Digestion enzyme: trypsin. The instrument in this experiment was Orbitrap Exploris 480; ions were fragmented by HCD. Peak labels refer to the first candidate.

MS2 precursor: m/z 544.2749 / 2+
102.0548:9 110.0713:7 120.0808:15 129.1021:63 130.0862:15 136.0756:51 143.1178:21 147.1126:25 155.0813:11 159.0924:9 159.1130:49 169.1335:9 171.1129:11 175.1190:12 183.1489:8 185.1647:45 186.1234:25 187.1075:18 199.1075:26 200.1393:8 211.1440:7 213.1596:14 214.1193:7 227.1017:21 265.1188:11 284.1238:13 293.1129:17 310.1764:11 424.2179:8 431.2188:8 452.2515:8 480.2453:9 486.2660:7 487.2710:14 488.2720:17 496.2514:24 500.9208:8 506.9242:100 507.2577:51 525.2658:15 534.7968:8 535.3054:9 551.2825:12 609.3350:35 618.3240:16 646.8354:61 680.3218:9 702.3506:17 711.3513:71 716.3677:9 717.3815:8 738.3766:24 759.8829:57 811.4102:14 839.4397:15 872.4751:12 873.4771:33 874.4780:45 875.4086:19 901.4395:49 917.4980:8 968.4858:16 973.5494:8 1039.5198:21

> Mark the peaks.
immonium E (102.0548); immonium Y (136.0756); a2 (159.1130); y1 (175.1190); b2 (187.1075); y4 (496.2514); y5 (609.3350); y6 (738.3766); y7 (901.4395)

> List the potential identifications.
SVYEIYTGR
ID confidence: confident
Looks chimeric with: IPEGPVAEKWTNYK (3+, m/z 544.62): y1 (147.1126); b2 (211.1440); y2 (310.1764); y3 (424.2179); y4 (525.2658); y6 (839.4397); y7 (968.4858); y8 (1039.5198)